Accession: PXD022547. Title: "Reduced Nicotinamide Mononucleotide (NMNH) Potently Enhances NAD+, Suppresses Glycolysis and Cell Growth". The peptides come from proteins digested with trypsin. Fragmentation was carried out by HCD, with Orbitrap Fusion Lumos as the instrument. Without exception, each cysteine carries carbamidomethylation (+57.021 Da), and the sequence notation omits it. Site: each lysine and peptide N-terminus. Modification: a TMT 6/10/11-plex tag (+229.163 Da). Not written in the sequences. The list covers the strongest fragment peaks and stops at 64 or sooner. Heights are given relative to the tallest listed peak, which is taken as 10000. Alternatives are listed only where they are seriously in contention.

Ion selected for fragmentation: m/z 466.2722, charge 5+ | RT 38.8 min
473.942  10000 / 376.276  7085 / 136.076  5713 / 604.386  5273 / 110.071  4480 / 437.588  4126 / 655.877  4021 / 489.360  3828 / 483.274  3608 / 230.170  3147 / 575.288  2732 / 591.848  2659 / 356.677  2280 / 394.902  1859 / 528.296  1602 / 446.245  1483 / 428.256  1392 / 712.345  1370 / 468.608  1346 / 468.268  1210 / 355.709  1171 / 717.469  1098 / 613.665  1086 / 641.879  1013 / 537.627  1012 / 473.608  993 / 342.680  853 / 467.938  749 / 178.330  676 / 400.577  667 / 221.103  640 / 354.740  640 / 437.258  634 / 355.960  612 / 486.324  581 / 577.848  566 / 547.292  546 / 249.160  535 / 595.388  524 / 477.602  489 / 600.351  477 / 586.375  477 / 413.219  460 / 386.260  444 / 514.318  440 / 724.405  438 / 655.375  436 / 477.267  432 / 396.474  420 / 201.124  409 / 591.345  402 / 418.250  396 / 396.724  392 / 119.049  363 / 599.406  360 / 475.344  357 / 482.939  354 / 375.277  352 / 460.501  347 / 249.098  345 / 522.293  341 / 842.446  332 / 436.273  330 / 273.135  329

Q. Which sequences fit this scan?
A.
1. SEEHLKQHYIDLK | very strong

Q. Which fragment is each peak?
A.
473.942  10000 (none) / 376.276  7085 (y1) / 136.076  5713 (Y immonium) / 604.386  5273 (y3) / 110.071  4480 (H immonium) / 437.588  4126 (b7^3+) / 655.877  4021 (b7^2+) / 489.360  3828 (y2) / 483.274  3608 (b8^3+) / 230.170  3147 (intact tag) / 575.288  2732 (b3) / 591.848  2659 (b6^2+) / 356.677  2280 (b4^2+) / 394.902  1859 (b6^3+) / 528.296  1602 (none) / 446.245  1483 (b2) / 428.256  1392 (none) / 712.345  1370 (b4) / 468.608  1346 (none) / 468.268  1210 (none) / 355.709  1171 (none) / 717.469  1098 (y4) / 613.665  1086 (b11^3+) / 641.879  1013 (none) / 537.627  1012 (b9^3+) / 473.608  993 (none) / 342.680  853 (none) / 467.938  749 (none) / 178.330  676 (none) / 400.577  667 (none) / 221.103  640 (none) / 354.740  640 (none) / 437.258  634 (none) / 355.960  612 (none) / 486.324  581 (int(KQ)) / 577.848  566 (none) / 547.292  546 (a3) / 249.160  535 (none) / 595.388  524 (none) / 477.602  489 (none) / 600.351  477 (none) / 586.375  477 (y3-H2O) / 413.219  460 (b5^2+) / 386.260  444 (none) / 514.318  440 (none) / 724.405  438 (b8^2+) / 655.375  436 (none) / 477.267  432 (none) / 396.474  420 (none) / 201.124  409 (none) / 591.345  402 (none) / 418.250  396 (a2) / 396.724  392 (none) / 119.049  363 (none) / 599.406  360 (int(LKQ)) / 475.344  357 (none) / 482.939  354 (none) / 375.277  352 (none) / 460.501  347 (none) / 249.098  345 (none) / 522.293  341 (none) / 842.446  332 (none) / 436.273  330 (none) / 273.135  329 (none)

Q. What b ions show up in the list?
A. b2, b3, b4, b5, b6, b7, b8, b9 and b11.

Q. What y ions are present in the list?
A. y1, y2, y3 and y4.

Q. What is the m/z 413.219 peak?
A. m/z 413.219 is b5^2+: the first 5 residues (SEEHL), charge 2+.

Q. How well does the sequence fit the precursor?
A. The calculated m/z comes out at 466.2723, for an error of -0.3 ppm.